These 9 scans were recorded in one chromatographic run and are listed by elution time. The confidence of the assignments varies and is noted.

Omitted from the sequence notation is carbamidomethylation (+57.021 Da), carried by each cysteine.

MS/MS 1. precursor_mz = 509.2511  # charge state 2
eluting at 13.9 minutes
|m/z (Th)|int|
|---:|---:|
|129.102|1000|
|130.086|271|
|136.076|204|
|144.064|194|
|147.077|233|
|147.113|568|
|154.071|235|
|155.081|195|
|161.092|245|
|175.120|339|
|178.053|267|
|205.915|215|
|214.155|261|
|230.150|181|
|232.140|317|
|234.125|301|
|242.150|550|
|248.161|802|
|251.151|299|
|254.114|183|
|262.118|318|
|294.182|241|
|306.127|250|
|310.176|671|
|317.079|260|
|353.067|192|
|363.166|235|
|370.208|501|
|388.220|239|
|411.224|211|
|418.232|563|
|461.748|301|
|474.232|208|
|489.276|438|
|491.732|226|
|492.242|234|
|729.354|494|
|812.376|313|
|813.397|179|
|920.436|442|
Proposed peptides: no peptide assigned

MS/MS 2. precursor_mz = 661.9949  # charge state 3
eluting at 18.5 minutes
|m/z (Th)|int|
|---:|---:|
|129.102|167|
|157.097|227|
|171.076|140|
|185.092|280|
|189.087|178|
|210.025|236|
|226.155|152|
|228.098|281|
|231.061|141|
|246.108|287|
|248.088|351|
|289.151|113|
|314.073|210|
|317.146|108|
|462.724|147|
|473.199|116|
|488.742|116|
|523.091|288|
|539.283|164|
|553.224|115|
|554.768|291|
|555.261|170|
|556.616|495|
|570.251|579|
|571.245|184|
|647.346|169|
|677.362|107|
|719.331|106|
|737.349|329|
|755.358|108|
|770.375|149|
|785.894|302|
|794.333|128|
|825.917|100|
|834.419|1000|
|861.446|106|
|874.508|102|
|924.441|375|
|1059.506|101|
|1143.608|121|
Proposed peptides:
1. TSGAPPESNPGDVKGEGTRK - high
Peaks accounted for:
m/z 834.419: y16^2
m/z 785.894: y15^2
m/z 246.108: b3
m/z 228.098: b3-18
m/z 189.087: b2
m/z 647.346: y6
m/z 129.102: y1-18
m/z 171.076: b2-18
m/z 1143.608: y11
m/z 289.151: a4
m/z 317.146: b4
m/z 874.508: y8

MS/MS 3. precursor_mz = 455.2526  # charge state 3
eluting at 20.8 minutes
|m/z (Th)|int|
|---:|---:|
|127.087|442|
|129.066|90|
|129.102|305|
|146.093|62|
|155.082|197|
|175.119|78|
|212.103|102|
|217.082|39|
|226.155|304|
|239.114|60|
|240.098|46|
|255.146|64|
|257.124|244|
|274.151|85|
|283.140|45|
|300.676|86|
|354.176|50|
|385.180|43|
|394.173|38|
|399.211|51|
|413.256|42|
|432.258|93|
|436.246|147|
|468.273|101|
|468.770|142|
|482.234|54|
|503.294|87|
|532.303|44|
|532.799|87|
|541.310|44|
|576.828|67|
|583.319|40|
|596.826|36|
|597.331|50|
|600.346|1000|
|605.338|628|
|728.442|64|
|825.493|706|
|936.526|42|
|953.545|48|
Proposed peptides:
1. GPGAQQPKPASLGR - very high
Peaks accounted for:
m/z 600.346: y6
m/z 825.493: y8
m/z 605.338: y12^2
m/z 127.087: a2
m/z 226.155: internal-PK
m/z 257.124: internal-QQ
m/z 155.082: b2
m/z 436.246: y13^3
m/z 468.770: y9-17^2
m/z 212.103: b3
m/z 468.273: y9-18^2
m/z 432.258: y4
m/z 129.066: internal-GA
m/z 503.294: y5
m/z 532.799: y10-17^2
m/z 300.676: y6^2
m/z 175.119: y1
m/z 576.828: y11^2
m/z 255.146: a4
m/z 728.442: y7
m/z 482.234: internal-PGAQQ
m/z 354.176: internal-QQP
m/z 597.331: y12-17^2 isotope
m/z 953.545: y9
m/z 283.140: b4
m/z 541.310: y10^2
m/z 532.303: y10-18^2
m/z 385.180: internal-GAQQ
m/z 936.526: y9-17
m/z 583.319: y6-17
m/z 394.173: b5-17
m/z 596.826: y12-17^2

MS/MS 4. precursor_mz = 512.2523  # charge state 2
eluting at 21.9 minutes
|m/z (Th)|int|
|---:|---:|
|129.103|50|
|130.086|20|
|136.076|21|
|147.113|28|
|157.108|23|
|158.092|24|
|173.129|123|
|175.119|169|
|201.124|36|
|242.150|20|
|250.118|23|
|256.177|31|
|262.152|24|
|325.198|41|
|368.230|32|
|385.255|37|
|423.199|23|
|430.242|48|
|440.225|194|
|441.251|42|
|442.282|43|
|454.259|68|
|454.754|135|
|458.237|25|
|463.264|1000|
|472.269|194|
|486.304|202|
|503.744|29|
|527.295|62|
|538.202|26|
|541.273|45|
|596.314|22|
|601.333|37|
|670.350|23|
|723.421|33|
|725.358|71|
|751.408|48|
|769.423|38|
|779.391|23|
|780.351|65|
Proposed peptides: unknown

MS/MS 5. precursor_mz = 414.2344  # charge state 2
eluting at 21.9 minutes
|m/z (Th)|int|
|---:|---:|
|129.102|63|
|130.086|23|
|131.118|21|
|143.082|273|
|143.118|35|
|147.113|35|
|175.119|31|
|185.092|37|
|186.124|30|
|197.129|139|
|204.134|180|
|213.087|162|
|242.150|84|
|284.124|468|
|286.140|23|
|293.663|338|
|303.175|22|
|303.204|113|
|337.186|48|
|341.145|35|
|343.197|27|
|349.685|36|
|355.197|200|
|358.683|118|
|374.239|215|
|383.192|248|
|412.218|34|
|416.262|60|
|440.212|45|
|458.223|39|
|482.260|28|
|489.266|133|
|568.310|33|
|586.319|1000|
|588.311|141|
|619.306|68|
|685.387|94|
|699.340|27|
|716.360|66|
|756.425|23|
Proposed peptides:
1. AAVPDAVGK - very high
Peaks accounted for:
m/z 586.319: y6
m/z 284.124: internal-PDA
m/z 293.663: y6^2
m/z 143.082: b2
m/z 383.192: internal-AVPD
m/z 374.239: y4
m/z 204.134: y2
m/z 213.087: internal-PD
m/z 197.129: internal-VP
m/z 489.266: y5
m/z 303.204: y3
m/z 685.387: y7
m/z 242.150: b3
m/z 129.102: y1-18
m/z 440.212: internal-PDAVG
m/z 185.092: internal-PD-28
m/z 147.113: y1
m/z 568.310: y6-18
m/z 186.124: y2-18
m/z 343.197: y7^2
m/z 130.086: y1-17
m/z 286.140: internal-DAV
m/z 756.425: y8

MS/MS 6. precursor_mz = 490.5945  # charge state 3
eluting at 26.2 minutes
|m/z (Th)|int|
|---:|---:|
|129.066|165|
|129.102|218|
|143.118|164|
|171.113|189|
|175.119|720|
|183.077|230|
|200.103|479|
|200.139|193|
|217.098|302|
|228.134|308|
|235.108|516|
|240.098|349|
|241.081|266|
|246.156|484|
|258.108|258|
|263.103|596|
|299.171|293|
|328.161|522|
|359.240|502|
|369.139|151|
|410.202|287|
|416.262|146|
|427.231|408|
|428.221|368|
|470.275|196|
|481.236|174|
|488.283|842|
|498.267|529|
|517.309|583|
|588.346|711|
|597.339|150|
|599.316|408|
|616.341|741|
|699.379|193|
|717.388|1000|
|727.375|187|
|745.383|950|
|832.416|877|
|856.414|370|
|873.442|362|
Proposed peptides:
1. AQQVAVQEQEIAR - very high
Peaks accounted for:
m/z 745.383: y6
m/z 488.283: y4
m/z 616.341: y5
m/z 175.119: y1
m/z 498.267: b5
m/z 328.161: b3
m/z 359.240: y3
m/z 246.156: y2
m/z 200.103: b2
m/z 599.316: y5-17
m/z 427.231: b4
m/z 856.414: y7-17
m/z 428.221: y7-18^2
m/z 873.442: y7
m/z 240.098: internal-QE-18
m/z 228.134: internal-QV
m/z 299.171: internal-QVA
m/z 410.202: b4-17
m/z 258.108: internal-QE
m/z 183.077: b2-17
m/z 470.275: y4-18
m/z 200.139: internal-QV-28
m/z 171.113: internal-VA
m/z 727.375: y6-18
m/z 481.236: b5-17
m/z 143.118: internal-VA-28
m/z 597.339: b6

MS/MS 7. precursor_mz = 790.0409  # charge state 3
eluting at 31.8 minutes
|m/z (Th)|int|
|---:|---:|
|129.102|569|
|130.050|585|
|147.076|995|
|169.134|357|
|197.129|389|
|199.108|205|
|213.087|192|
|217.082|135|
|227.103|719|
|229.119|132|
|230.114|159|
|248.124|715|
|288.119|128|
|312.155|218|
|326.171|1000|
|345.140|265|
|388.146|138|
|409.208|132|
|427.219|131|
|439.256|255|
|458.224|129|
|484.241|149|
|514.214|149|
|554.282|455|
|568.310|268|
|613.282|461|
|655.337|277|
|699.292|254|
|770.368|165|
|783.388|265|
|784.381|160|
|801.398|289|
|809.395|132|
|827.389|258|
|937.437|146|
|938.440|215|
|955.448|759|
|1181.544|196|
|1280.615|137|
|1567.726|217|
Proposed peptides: unknown

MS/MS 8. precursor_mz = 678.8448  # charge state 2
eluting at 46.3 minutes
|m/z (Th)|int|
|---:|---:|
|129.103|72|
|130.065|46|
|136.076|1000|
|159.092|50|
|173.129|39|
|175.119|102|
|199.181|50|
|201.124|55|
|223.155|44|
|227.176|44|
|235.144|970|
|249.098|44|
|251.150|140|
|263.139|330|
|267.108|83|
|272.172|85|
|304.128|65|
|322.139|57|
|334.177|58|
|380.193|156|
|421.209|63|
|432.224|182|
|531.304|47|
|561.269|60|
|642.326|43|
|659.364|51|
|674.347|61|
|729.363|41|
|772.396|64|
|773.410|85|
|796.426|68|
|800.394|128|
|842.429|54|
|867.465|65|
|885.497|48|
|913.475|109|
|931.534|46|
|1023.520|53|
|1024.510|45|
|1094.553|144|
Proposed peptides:
1. YVASYVLEHLY - very high
Peaks accounted for:
m/z 136.076: Y immonium
m/z 235.144: a2
m/z 263.139: b2
m/z 432.224: y3
m/z 380.193: internal-LEH
m/z 1094.553: y9
m/z 251.150: internal-HL
m/z 773.410: y6
m/z 267.108: internal-EH
m/z 796.426: b7
m/z 304.128: internal-ASY-18
m/z 421.209: b4
m/z 674.347: y5
m/z 561.269: y4
m/z 334.177: b3
m/z 322.139: internal-ASY
m/z 1023.520: y8
m/z 223.155: internal-HL-28
m/z 249.098: internal-EH-18

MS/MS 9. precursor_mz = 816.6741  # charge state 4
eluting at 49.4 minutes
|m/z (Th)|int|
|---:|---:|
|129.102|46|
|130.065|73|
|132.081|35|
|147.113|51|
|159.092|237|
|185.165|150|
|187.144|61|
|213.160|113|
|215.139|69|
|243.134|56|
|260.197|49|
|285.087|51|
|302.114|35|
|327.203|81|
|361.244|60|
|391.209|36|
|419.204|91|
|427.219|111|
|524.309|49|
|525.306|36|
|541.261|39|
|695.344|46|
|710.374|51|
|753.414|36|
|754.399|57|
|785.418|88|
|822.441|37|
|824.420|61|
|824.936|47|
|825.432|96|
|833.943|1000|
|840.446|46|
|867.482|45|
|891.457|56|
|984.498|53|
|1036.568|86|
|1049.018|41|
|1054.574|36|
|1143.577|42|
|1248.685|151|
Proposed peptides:
1. IVNPTLDSLTLEWDPPSHPNGILTEYTLK - very high
Peaks accounted for:
m/z 833.943: y15^2
m/z 159.092: W immonium
m/z 1248.685: y11
m/z 185.165: a2
m/z 213.160: b2
m/z 427.219: internal-PTLD
m/z 825.432: y15-17^2
m/z 419.204: internal-PPSH
m/z 785.418: y14^2
m/z 1036.568: b10-18
m/z 327.203: b3
m/z 215.139: internal-TL
m/z 187.144: internal-TL-28
m/z 361.244: y3
m/z 754.399: y6
m/z 243.134: internal-LE
m/z 891.457: y16^2
m/z 984.498: y17^2
m/z 147.113: y1
m/z 524.309: y4
m/z 260.197: y2
m/z 824.936: y15-18^2
m/z 129.102: y1-18
m/z 840.446: b8
m/z 867.482: y7
m/z 1049.018: y18^2
m/z 822.441: b8-18
m/z 525.306: b5
m/z 1054.574: b10
m/z 753.414: b7
m/z 302.114: internal-WD

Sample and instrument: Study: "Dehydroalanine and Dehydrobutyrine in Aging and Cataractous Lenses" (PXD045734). Sampled organism(s): Homo sapiens. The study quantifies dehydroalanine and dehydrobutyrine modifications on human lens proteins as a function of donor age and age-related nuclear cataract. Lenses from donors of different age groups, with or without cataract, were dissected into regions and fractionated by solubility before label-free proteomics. Sample conditions: material: lens fiber cells; extract: urea-insoluble fraction. Proteolytic enzyme: trypsin. Spectra from Q Exactive, fragmentation method HCD.